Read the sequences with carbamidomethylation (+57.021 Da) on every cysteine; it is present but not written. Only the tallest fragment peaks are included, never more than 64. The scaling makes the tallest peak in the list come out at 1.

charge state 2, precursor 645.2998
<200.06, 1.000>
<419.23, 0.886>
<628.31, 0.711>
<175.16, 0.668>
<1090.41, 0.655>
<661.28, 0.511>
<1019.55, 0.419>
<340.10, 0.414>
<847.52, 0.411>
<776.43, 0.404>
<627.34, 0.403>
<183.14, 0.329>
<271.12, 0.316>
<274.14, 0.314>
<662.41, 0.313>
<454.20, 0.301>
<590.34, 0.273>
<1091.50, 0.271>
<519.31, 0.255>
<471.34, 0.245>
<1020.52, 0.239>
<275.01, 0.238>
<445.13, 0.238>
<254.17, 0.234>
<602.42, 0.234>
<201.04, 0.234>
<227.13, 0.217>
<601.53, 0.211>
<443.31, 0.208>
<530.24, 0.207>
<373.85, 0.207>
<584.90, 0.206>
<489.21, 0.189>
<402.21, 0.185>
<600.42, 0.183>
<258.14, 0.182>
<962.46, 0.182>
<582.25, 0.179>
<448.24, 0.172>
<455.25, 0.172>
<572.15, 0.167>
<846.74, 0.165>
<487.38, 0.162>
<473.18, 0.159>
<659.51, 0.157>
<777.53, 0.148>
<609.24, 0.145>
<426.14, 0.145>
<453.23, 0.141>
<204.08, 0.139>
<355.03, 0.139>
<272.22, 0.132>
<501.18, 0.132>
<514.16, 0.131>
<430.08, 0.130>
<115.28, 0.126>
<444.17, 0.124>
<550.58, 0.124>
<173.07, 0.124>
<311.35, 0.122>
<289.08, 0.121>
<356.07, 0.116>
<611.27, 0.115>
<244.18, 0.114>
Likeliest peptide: AQAGDADAAAAMAR
ID confidence: 99%
PTMs: none; Precursor mass error: +1.6 ppm; Bonds covered: 10 of 13; Protein match: ROK family protein (Mchl_2600, B7L2F5); Location: 217-230; Taxon: Methylorubrum extorquens; Observed mass: 1288.585 Da
Peak annotations: b2 at 200.06 | y1 at 175.16 | y12 at 1090.41 | y7 at 661.28 | y11 at 1019.55 | y9 at 847.52 | y8 at 776.43 | b2-NH3 at 183.14 | b3 at 271.12 | y6 at 590.34 | y12 13C at 1091.50 | y5 at 519.31 | y11 13C at 1020.52 | b3-NH3 at 254.17 | b5 at 443.31 | y10 at 962.46 | y4 at 448.24 | y8 13C at 777.53 | b5-NH3 at 426.14 | b6 at 514.16 | b7-H2O at 611.27

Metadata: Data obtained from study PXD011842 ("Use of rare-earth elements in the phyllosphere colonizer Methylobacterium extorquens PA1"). Taxonomy: Methylorubrum extorquens PA1. Conditions of this sample: strain: PA1; material: bacterial cells. The peptides come from proteins digested with trypsin. Data were collected with HCD fragmentation on Orbitrap Fusion. Fragments were measured at unit resolution, so match them within 0.5 m/z.